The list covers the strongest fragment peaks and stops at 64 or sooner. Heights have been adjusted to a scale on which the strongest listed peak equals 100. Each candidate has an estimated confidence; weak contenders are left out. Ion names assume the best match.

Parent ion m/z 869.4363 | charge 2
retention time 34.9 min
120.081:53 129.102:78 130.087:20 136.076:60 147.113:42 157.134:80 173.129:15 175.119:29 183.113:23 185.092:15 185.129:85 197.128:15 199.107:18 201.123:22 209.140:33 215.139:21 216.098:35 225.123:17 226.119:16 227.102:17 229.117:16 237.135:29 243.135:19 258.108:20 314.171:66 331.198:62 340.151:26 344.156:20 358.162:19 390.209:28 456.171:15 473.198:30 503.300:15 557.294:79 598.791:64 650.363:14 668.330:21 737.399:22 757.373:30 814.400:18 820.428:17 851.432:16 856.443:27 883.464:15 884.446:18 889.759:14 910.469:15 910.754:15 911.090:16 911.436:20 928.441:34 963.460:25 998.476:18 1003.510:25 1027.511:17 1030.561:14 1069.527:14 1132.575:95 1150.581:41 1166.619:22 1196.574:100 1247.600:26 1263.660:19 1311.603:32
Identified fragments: {"y1 +R": 175.119, "y3 +TN": 390.209, "y4 +L": 503.300, "y5 +F": 650.363, "y6 +S": 737.399, "y8 +NM(ox)": 998.476, "y10 +PT": 1196.574, "y10 2+": 598.791, "y11 +D": 1311.603, "b2 +AI": 185.129, "b3 +E": 314.171, "y7-CH4SO": 820.428, "y10-CH4SO": 1132.575, "y11-CH4SO": 1247.600, "a2": 157.134, "internal ELD-H2O": 340.151, "internal ELD": 358.162, "immonium F": 120.081}
Peptide call: AIELDPTNM(ox)SFLTNR (fairly high)
Elemental formula: C74H120N20O26S; Calculated mass: 1736.8403 Da; Matched intensity: 40%; Bond coverage: 10 of 14; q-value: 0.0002; Source protein: Stress-induced-phosphoprotein 1 (PMEA_00022670, A0AAU9XH26); Position in protein: 260-274

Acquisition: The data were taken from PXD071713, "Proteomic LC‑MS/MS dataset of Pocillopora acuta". The sample analysed here came from Pocillopora acuta. Conditions of this sample: material: whole larvae (pool of 10); time: stage 4 settler. The peptides result from digestion with trypsin. Fragmentation: HCD; instrument: Q Exactive HF.